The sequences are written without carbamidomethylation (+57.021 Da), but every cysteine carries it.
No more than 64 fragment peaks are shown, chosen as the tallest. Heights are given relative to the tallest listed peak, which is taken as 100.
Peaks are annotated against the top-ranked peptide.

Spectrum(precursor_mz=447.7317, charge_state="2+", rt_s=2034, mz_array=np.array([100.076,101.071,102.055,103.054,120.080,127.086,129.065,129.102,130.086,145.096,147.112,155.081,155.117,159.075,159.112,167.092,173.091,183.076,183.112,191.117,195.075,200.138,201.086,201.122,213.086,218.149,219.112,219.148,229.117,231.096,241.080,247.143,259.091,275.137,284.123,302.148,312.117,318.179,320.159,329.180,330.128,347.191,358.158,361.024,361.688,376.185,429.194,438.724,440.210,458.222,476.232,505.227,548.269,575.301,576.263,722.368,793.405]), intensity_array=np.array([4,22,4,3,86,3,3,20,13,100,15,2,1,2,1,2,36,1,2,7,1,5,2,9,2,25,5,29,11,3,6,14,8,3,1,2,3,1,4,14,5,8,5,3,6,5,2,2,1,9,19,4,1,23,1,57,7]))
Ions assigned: 102.055 imm E, 120.080 imm F, 129.102 y1-H2O, 130.086 y1-NH3, 145.096 a2, 147.112 y1, 155.081 b2-H2O, 173.091 b2, 183.076 int(EA-H2O), 191.117 int(AF-CO), 200.138 y2-H2O, 201.086 int(EA), 201.122 y2-NH3, 218.149 y2, 219.112 int(AF), 219.148 int(FV-CO), 229.117 int(VE), 231.096 int(EE-CO), 241.080 int(EE-H2O), 247.143 int(FV), 259.091 int(EE), 302.148 b3-H2O, 312.117 int(EEA-H2O), 318.179 int(AFV), 320.159 b3, 329.180 y3-H2O, 330.128 int(EEA), 347.191 y3, 358.158 int(VEE), 361.688 y6++, 376.185 int(FVE), 429.194 int(VEEA), 438.724 precursor-H2O++, 458.222 y4-H2O, 476.232 y4, 505.227 int(FVEE), 548.269 b5, 575.301 y5, 722.368 y6, 793.405 y7
Proposed sequence: TAFVEEAK (firm, 99%)
Molecular formula: C40H63N9O14; Theoretical neutral mass: 893.4494 Da; Precursor mass error: -0.7 ppm; Matched intensity: 91%; Backbone bonds with an ion: 7 of 7; Neutral mass: 893.449 Da; Order not fixed by the main ion series: none

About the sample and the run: Source species: Brugia malayi. Experimental condition: material: microfilariae; time: microfilariae; treatment: PNGase F deglycosylation in 18O water; extract: total tryptic peptides (no enrichment). The enzyme used for digestion was trypsin. MS/MS on Q Exactive, fragmentation by HCD.